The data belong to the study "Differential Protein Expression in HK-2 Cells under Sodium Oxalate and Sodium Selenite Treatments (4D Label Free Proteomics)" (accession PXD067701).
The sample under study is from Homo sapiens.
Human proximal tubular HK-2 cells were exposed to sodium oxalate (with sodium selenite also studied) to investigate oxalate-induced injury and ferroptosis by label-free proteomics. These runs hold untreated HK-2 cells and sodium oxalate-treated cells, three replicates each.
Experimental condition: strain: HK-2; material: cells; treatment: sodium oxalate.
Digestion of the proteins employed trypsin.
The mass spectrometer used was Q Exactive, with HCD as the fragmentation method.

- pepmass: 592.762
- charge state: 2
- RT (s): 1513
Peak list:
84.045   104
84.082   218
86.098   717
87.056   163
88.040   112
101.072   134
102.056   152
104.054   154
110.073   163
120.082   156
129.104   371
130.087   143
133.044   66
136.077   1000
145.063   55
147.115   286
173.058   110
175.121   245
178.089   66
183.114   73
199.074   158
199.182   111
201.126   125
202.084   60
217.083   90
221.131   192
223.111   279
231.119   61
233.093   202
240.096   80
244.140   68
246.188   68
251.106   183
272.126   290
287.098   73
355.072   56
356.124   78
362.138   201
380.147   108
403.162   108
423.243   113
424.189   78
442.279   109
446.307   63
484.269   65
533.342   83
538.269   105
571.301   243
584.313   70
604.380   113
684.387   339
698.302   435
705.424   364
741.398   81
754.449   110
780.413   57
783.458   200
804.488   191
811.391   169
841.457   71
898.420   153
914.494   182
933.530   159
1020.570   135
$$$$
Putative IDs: {"DGNSLC(cam)DTFR": 0.99}
Modified residues: carbamidomethylation on C6 | Chemical formula: C47H73N15O19S | Share of listed intensity explained: 26% | Organism: Homo sapiens
Ions assigned:
175.12 → y(1)
423.24 → y(3)
538.27 → y(4)
698.30 → y(5)
811.39 → y(6)
898.42 → y(7)
173.06 → b(2)
287.10 → b(3)
356.12 → b(4)-H2O
88.04 → a(1)
145.06 → a(2)
86.10 → immonium L/I
87.06 → immonium N
120.08 → immonium F
133.04 → immonium C(cam)